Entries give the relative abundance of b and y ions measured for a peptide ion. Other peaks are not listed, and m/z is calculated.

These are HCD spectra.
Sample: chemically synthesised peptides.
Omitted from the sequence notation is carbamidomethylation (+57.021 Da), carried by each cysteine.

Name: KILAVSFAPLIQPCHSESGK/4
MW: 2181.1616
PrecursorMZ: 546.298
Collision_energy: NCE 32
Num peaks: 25
147.113 8 y1+
204.134 5 y2+
291.166 10 y3+
306.708 2 b6++
420.209 2 y4+
426.307 9 b4+
451.195 24 y8++
451.559 63 y12+++
464.287 2 b9++
475.238 2 y13+++
515.225 6 y9++
525.376 14 b5+
571.767 22 y10++
612.408 37 b6+
628.309 16 y11++
644.300 11 y6+
676.835 92 y12++
712.354 9 y13++
759.476 53 b7+
804.331 5 y7+
830.513 18 b8+
901.383 100 y8+
1029.442 10 y9+
1142.526 15 y10+
1255.610 2 y11+

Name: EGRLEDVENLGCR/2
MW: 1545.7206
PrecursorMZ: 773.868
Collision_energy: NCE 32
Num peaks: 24
175.119 35 y1+
187.071 2 b2+
335.150 2 y2+
343.172 24 b3+
392.171 15 y3+
456.257 5 b4+
505.255 4 y4+
546.243 4 y9++
585.299 14 b5+
619.298 35 y5+
680.836 4 y11++
700.326 85 b6+
709.346 85 y12++
748.341 27 y6+
799.394 12 b7+
847.409 100 y7+
928.437 27 b8+
962.436 35 y8+
1042.480 21 b9+
1091.479 32 y9+
1155.564 11 b10+
1204.563 27 y10+
1212.585 8 b11+
1372.616 8 b12+

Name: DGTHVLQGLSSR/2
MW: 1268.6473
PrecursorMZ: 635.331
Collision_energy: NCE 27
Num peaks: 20
175.119 5 y1+
262.151 3 y2+
274.103 2 b3+
349.183 11 y3+
411.162 38 b4+
462.267 3 y4+
498.783 59 y9++
510.231 51 b5+
519.289 30 y5+
549.307 12 y10++
577.817 84 y11++
623.315 18 b6+
647.347 40 y6+
751.373 13 b7+
760.431 100 y7+
808.395 4 b8+
859.500 52 y8+
921.479 7 b9+
996.559 9 y9+
1008.511 1 b10+

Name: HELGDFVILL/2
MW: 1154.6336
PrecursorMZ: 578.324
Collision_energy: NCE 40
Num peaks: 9
132.102 8 y1+
245.186 35 y2+
267.109 38 b2+
380.193 10 b3+
437.214 5 b4+
552.241 34 b5+
699.310 93 b6+
798.378 100 b7+
911.462 13 b8+

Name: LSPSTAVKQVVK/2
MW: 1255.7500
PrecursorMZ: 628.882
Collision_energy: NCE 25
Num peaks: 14
147.113 3 y1+
201.123 4 b2+
246.181 2 y2+
473.308 1 y4+
528.824 100 y10++
572.340 14 y11++
601.403 2 y5+
700.472 2 y6+
771.509 3 y7+
872.556 2 y8+
959.588 2 y9+
1011.583 1 b10+
1056.641 6 y10+
1110.652 2 b11+